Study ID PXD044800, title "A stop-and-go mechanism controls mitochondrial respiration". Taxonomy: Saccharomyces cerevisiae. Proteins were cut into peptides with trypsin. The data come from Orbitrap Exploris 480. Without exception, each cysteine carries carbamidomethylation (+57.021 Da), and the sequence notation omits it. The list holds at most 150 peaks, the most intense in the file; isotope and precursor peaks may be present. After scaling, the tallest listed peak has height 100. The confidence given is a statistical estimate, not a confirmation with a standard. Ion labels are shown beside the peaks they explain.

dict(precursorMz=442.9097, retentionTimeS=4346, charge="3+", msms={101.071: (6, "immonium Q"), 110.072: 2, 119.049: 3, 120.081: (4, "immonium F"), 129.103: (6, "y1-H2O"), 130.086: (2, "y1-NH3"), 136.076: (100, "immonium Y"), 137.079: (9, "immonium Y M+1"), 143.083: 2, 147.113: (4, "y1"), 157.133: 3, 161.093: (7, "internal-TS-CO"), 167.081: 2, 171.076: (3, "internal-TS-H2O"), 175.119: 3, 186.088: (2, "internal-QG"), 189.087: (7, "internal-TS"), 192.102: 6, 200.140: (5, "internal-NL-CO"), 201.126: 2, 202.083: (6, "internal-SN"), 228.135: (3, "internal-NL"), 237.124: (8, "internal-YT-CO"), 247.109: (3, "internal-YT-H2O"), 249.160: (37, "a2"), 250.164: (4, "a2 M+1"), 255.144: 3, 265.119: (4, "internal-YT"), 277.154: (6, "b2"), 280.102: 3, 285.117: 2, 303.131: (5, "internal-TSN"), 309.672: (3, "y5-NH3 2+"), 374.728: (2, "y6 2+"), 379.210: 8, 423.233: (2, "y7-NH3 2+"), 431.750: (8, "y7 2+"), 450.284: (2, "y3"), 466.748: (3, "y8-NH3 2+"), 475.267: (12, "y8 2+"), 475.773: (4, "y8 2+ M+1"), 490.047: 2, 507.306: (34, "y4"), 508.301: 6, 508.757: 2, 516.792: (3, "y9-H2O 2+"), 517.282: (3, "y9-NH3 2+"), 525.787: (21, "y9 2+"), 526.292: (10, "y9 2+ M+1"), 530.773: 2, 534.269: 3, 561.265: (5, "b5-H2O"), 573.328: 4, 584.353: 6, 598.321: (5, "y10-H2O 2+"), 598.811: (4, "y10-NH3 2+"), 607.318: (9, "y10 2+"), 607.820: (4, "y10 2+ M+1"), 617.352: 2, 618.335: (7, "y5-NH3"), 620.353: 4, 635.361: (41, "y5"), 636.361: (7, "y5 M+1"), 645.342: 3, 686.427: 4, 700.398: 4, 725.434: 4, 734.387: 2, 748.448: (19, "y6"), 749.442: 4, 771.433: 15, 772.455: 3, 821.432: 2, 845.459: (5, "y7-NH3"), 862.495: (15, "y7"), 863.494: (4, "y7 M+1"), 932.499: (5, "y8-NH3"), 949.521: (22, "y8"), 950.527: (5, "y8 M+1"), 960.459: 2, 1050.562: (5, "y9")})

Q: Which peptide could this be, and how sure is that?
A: LYTSNLQGFRK 0.99

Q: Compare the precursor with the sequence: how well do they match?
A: The computed m/z is 442.9103; the error is therefore -1.4 ppm.